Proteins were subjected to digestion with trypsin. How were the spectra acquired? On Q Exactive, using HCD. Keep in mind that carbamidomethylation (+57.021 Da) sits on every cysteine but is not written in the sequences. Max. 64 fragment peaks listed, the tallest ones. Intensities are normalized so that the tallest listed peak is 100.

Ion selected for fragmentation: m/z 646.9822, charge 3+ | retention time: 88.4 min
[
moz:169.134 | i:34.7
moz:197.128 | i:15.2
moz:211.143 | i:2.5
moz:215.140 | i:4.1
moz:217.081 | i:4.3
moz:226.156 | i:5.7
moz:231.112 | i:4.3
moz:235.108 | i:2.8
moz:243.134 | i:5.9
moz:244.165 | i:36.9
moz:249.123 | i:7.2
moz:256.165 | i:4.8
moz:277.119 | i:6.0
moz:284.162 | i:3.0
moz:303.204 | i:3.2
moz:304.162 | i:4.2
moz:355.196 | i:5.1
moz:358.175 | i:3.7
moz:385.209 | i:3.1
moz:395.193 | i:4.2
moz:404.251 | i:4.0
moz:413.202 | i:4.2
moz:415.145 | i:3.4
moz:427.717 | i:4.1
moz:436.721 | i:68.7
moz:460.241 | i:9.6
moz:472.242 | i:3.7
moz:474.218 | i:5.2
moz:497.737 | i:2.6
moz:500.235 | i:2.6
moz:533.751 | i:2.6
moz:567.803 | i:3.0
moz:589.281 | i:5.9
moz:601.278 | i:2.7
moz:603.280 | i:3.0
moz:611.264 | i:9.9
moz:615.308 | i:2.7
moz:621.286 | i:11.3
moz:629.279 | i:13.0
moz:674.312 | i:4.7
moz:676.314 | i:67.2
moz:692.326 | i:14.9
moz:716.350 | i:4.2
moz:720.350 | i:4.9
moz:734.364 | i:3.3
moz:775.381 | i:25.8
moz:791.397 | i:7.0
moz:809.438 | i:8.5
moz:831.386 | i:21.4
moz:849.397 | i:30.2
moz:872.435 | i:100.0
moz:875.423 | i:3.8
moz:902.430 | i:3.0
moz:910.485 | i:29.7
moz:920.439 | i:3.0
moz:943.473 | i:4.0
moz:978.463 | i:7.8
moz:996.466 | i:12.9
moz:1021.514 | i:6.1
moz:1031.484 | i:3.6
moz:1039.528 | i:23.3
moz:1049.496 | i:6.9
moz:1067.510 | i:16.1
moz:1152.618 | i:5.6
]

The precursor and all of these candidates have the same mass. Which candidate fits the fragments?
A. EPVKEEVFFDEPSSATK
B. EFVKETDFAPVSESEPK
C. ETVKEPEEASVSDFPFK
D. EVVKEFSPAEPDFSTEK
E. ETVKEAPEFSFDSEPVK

B, namely EFVKETDFAPVSESEPK.

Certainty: almost certain
Annotated peaks: internal-PV-CO at 169.134, internal-PV at 197.128, internal-TD at 217.081, y2-H2O at 226.156, y2 at 244.165, a2 at 249.123, b2 at 277.119, internal-PVS at 284.162, y3-H2O at 355.196, b3-H2O at 358.175, internal-PVSE at 413.202, y8-H2O 2+ at 427.717, y8 2+ at 436.721, y4 at 460.241, y9 2+ at 472.242, internal-KETD at 474.218, internal-PVSES at 500.235, y5 at 589.281, b5-H2O at 615.308, internal-PVSESE at 629.279, y6 at 676.314, b6 at 734.364, y7 at 775.381, b7-H2O at 831.386, b7 at 849.397, y8 at 872.435, y9 at 943.473, b8-H2O at 978.463, b8 at 996.466, b9-H2O at 1049.496, b9 at 1067.510
Probable co-eluting peptide: AALETYEITGVK/2 at m/z 647.85, with b3 at 256.165, y3 at 303.204, b4 at 385.209, y4 at 404.251, y7 at 809.438, y8 at 910.485, y9 at 1039.528, y10 at 1152.618